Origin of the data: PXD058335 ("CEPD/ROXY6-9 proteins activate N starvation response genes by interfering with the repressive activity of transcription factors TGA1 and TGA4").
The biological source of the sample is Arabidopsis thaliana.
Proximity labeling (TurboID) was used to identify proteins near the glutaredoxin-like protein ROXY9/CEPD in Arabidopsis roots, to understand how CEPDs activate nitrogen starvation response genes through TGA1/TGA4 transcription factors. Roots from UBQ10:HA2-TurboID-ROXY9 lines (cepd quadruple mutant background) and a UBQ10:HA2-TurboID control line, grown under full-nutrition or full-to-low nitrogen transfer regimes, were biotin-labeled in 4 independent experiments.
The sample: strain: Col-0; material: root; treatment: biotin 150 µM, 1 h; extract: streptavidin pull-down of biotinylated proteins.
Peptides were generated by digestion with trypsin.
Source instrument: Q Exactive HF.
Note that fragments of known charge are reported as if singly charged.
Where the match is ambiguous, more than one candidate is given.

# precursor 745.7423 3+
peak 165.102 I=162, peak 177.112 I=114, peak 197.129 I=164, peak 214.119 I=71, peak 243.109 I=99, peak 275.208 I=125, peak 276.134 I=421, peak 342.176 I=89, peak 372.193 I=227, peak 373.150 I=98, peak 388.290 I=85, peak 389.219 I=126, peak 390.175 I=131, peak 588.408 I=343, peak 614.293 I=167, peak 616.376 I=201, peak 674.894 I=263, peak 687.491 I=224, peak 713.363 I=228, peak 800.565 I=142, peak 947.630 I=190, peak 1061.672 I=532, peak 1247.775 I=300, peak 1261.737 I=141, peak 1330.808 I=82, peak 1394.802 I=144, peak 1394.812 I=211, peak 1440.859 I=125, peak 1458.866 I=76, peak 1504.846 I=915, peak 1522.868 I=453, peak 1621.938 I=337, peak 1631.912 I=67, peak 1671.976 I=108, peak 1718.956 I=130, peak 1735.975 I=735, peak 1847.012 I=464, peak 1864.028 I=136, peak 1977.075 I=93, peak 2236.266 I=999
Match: [-17.0265]-QIFQNVQM[+15.9949]SVNFLVSLLKK
Probability: 50%
Other candidates: [-17.0265]-QLFQNVQM[+15.9949]SVNFLVSLLKK (confidence 50%)
The sequence fits with Ile and with Leu.
Fragment matches under the best match:
a2: 197.129
int. NV: 214.119
int. QN: 243.109
y2: 275.208
int. FQ: 276.134
int. QNV: 342.176
b3: 372.193
y3: 388.290
int. IFQ: 389.219
int. FQN: 390.175
y5: 588.408
b5: 614.293
b6: 713.363
y7: 800.565
y8: 947.630
y9: 1061.672
y11: 1247.775
y12-CH4SO: 1330.808
y12: 1394.812
y13-CH4SO: 1458.866
y13-H2O: 1504.846
y13: 1522.868
y14: 1621.938
y15-CH4SO: 1671.976
y15-NH3: 1718.956
y15: 1735.975
y16-NH3: 1847.012
y16: 1864.028